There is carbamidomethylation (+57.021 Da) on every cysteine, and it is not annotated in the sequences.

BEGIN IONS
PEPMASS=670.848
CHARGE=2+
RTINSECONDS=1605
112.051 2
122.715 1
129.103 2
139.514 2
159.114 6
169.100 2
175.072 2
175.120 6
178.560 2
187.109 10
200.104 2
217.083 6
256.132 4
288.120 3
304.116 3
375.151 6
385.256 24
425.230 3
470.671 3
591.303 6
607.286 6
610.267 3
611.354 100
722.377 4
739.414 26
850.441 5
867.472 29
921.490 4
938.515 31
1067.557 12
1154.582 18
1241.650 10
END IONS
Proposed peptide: VSSEAQQPEPLR
P(correct): 99%
Close rivals: nothing close
Modified residues: none | Chemical formula: C56H93N17O21 | Calculated mass: 1339.6732 Da | Intensity explained: 89% | Organism: Homo sapiens | Order taken from the database: V1-S2, P8-E9, P10-L11
Interpreted peaks: {"y5": 611.354, "y8": 938.515, "y7": 867.472, "y6": 739.414, "y3": 385.256, "y10": 1154.582, "y9": 1067.557, "b2": 187.109, "y1": 175.120, "SSEA internal": 375.151, "a2": 159.114, "SE internal": 217.083, "y7-NH3": 850.441, "b3-H2O": 256.132, "y8-NH3": 921.490, "y6-NH3": 722.377, "SEA internal": 288.120, "y7-H2O 2+": 425.230, "SSE internal": 304.116, "AQ internal": 200.104, "b2-H2O": 169.100, "SS internal": 175.072}

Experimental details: Taxon: Homo sapiens. Fragment ions were generated by HCD.